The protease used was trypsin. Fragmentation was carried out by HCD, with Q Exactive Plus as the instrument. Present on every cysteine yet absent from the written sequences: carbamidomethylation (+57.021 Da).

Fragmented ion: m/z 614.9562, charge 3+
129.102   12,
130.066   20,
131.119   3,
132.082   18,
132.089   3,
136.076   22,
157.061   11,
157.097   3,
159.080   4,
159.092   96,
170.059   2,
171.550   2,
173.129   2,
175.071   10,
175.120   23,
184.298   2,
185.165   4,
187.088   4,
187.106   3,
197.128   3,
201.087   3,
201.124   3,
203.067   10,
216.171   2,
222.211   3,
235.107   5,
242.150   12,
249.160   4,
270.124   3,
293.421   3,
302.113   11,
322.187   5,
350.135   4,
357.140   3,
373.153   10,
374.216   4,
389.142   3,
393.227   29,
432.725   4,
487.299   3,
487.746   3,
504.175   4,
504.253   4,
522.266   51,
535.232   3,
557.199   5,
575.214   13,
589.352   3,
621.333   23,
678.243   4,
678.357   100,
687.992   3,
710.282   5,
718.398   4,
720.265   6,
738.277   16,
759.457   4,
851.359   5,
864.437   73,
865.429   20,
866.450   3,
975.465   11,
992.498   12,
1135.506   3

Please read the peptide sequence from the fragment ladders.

The precursor m/z of 614.9562 at charge 3+ translates to a neutral mass of 1841.847 Da.

y series, C-terminal residue first, counted from water plus a proton (19.018):
y1 175.120: +156.102 = R
y2 322.187: +147.067 = F
y3 393.227: +71.040 = A
y4 522.266: +129.039 = E
y5 621.333: +99.067 = V
y6 678.357: +57.024 = G
y7 864.437: +186.080 = W
y8 992.498: +128.061 = Q
Last y ion to whole peptide (MH+): 850.36 = a gap (residues unknown)

b series from the N-terminal end, starting value H+ (1.007):
b2 203.067: +202.060 = a mass that would fit A + M, or D + S
b3 389.142: +186.075 = W
b4 504.175: +115.033 = D
b5 575.214: +71.039 = A
b6 738.277: +163.063 = Y
b7 851.359: +113.082 = L/I

These singly charged ions give only part of the sequence: {202.060}WDAYLQWGVEAFR. Mass does not tell L from I, so L stands for either.

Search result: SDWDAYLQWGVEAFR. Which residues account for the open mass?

202.060 Da is SD, whose residues add up to 202.059.
Calculated mass 1841.837 Da; observed 1841.847 Da.

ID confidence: 0.90
Explained peaks: y6 at 678.357, Imm-W at 159.092, y7 at 864.437, y4 at 522.266, y3 at 393.227, y5 at 621.333, y1 at 175.120, Imm-Y at 136.076, b6 at 738.277, b5 at 575.214, internal LQ at 242.150, internal GV-CO at 129.102, y8 at 992.498, internal DW at 302.113, y8-NH3 at 975.465, a2 at 175.071, internal WDA at 373.153, b2 at 203.067, b6-H2O at 720.265, y2 at 322.187, b5-H2O at 557.199, a6 at 710.282, b7 at 851.359, internal AY at 235.107, b4 at 504.175, internal DAY at 350.135, y4-H2O at 504.253, y7²⁺ at 432.725, y8-H2O²⁺ at 487.746, internal EA at 201.087, b3 at 389.142, internal GV at 157.097